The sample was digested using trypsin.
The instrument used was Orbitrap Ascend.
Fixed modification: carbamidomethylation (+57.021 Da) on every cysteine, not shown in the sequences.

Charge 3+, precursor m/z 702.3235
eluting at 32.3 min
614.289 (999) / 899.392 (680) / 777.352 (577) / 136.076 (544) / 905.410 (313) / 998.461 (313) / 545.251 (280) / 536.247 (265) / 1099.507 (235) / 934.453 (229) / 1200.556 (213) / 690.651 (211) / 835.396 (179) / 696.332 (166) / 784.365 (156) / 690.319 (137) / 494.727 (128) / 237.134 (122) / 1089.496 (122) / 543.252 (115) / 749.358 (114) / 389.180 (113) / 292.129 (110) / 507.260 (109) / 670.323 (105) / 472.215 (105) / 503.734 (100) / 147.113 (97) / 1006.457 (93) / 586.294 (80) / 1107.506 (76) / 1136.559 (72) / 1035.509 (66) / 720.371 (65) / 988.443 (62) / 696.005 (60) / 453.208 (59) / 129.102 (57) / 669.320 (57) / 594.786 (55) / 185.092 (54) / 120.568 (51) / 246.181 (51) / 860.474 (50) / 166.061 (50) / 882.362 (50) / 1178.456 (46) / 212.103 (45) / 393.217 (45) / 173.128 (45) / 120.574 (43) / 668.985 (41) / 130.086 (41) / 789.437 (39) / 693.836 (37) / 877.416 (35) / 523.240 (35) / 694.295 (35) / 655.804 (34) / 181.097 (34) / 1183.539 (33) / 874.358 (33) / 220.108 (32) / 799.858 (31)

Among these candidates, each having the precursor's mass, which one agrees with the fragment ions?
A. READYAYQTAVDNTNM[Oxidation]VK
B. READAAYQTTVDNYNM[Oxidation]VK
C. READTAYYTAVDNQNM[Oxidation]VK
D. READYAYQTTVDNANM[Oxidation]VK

Choose B, READAAYQTTVDNYNM[Oxidation]VK.

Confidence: 99%
Fragment matches: 147.113 [y1], 246.181 [y2], 393.217 [y3], 507.260 [y4], 670.323 [y5], 784.365 [y6], 899.392 [y7], 998.461 [y8], 1099.507 [y9], 1200.556 [y10], 472.215 [b4], 543.252 [b5], 614.289 [b6], 777.352 [b7], 389.180 [b7^2+], 905.410 [b8], 453.208 [b8^2+], 1006.457 [b9], 503.734 [b9^2+], 1107.506 [b10], 799.858 [b14^2+], 129.102 [y1-18], 130.086 [y1-17], 720.371 [y6-64], 835.396 [y7-64], 882.362 [y7-17], 1035.509 [y9-64], 1136.559 [y10-64], 1183.539 [y10-17], 655.804 [y11-18^2+], 988.443 [b9-18], 494.727 [b9-18^2+], 1089.496 [b10-18], 545.251 [b10-18^2+], 594.786 [b11-18^2+], 586.294 [a6], 749.358 [a7], 877.416 [a8], 292.129 [int YQ], 136.076 [imm. Y]